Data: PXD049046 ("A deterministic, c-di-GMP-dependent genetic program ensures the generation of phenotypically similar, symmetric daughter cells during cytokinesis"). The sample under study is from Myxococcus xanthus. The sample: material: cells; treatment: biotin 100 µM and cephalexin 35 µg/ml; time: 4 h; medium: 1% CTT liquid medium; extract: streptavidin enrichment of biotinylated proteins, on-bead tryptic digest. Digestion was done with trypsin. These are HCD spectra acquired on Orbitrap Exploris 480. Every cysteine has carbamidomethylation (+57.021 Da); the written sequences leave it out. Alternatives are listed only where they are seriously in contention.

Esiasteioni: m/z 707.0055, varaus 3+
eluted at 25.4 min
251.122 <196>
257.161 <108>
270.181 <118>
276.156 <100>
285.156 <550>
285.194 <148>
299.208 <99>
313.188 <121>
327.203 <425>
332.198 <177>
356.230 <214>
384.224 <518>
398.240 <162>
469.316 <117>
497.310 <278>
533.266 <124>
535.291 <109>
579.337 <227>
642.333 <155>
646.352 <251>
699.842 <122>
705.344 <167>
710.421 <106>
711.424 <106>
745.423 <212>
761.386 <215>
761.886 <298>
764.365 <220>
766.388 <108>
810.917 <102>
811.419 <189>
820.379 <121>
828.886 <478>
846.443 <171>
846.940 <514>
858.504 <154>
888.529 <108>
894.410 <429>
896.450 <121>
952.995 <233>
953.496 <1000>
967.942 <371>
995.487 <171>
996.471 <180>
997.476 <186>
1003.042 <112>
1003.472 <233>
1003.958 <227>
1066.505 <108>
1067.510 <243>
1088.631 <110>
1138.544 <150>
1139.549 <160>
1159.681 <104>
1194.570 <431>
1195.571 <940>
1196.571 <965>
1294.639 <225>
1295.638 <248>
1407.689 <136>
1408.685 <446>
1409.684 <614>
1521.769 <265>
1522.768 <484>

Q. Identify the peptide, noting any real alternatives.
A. {"IAFMEEDAGCHLVLTQER": "firm"}

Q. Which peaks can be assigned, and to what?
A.
332.198  b3
533.266  y4
642.333  y11 2+
646.352  y5
699.842  y12 2+
745.423  y6
764.365  y13 2+
820.379  y14-NH3 2+
828.886  y14 2+
858.504  y7
894.410  y15 2+
967.942  y16 2+
Probable second peptide in the scan: LVGGVAVINVGAATETEMKEK, charge 3, m/z 706.05; its peaks: b3 270.181, y2 276.156, b4 327.203, b6 497.310, y4 535.291, y9 1066.505, y11 1194.570, y13 1407.689